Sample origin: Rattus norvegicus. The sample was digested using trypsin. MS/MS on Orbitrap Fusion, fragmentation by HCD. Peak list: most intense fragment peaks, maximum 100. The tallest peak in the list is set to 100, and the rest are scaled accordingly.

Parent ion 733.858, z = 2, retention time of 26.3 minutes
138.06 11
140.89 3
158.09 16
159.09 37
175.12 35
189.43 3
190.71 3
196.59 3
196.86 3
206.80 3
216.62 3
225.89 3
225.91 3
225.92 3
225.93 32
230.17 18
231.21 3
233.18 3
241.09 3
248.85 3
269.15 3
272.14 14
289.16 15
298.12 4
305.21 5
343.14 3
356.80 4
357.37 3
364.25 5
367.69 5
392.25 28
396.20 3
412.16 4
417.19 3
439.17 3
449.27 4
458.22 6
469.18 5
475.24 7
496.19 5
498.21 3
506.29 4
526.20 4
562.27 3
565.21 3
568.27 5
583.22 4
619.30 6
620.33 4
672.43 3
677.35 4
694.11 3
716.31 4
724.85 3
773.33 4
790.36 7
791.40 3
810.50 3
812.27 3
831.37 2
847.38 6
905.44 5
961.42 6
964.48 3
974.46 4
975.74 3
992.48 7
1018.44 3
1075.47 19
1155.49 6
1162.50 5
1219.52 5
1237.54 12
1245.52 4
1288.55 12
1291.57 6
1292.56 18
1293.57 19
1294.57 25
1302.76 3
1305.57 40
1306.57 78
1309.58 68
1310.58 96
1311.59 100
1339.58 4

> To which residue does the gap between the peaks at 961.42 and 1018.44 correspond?
They sit 57.02 apart, and that matches glycine (G) (residue mass 57.02).

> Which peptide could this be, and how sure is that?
{"[TMTpro]-SGGGGGGGGGSWGGR": "99%"}

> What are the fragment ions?
m/z 175.12: y1
m/z 289.16: y3
m/z 475.24: y4
m/z 562.27: y5
m/z 619.30: y6
m/z 790.36: y9
m/z 847.38: y10
m/z 961.42: y12
m/z 1018.44: y13
m/z 1075.47: y14
m/z 392.25: b1
m/z 449.27: b2
m/z 506.29: b3
m/z 620.33: b5
m/z 677.35: b6
m/z 791.40: b8
m/z 905.44: b10
m/z 992.48: b11
m/z 158.09: y1-NH3
m/z 272.14: y3-NH3
m/z 458.22: y4-NH3
m/z 716.31: y8-NH3
m/z 773.33: y9-NH3
m/z 974.46: b11-H2O
m/z 364.25: a1
m/z 964.48: a11
m/z 724.85: precursor-H2O++
m/z 159.09: immonium W
m/z 305.21: intact tag

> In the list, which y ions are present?
y1, y3, y4, y5, y6, y9, y10, y12, y13 and y14.